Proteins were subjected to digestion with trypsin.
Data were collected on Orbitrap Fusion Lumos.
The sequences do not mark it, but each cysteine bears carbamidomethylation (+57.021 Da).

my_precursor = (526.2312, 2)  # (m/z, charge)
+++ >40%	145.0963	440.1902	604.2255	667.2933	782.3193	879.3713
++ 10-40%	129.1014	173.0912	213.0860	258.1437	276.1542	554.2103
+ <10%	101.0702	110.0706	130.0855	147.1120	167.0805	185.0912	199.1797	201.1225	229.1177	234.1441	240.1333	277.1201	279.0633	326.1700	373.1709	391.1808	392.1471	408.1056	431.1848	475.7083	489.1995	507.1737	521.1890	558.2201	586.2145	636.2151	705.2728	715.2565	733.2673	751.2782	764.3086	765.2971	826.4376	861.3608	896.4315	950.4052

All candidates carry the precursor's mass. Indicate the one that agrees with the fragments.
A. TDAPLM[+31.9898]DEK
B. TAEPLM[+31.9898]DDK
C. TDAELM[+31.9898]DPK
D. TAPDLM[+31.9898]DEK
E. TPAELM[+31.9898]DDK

The answer is D, TAPDLM[+31.9898]DEK. How many b and y ions does each candidate match? 7 for A, 6 for B, 3 for C, 11 for D and 4 for E.

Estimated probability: 90%
Interpreted peaks: 147.1120 = y1, 276.1542 = y2, 391.1808 = y3, 554.2103 = y4, 667.2933 = y5, 782.3193 = y6, 879.3713 = y7, 440.1902 = y7²⁺, 950.4052 = y8, 475.7083 = y8²⁺, 173.0912 = b2, 129.1014 = y1-H2O, 130.0855 = y1-NH3, 258.1437 = y2-H2O, 373.1709 = y3-H2O, 764.3086 = y6-H2O, 765.2971 = y6-NH3, 861.3608 = y7-H2O, 431.1848 = y7-H2O²⁺, 145.0963 = a2, 185.0912 = PD-CO internal, 201.1225 = DL-CO internal, 213.0860 = PD internal, 229.1177 = DL internal, 277.1201 = LM[+31.9898] internal, 279.0633 = M[+31.9898]D internal, 326.1700 = PDL internal, 392.1471 = DLM[+31.9898] internal, 408.1056 = M[+31.9898]DE internal, 489.1995 = PDLM[+31.9898] internal, 507.1737 = DLM[+31.9898]D internal, 521.1890 = LM[+31.9898]DE internal, 604.2255 = PDLM[+31.9898]D internal, 733.2673 = PDLM[+31.9898]DE internal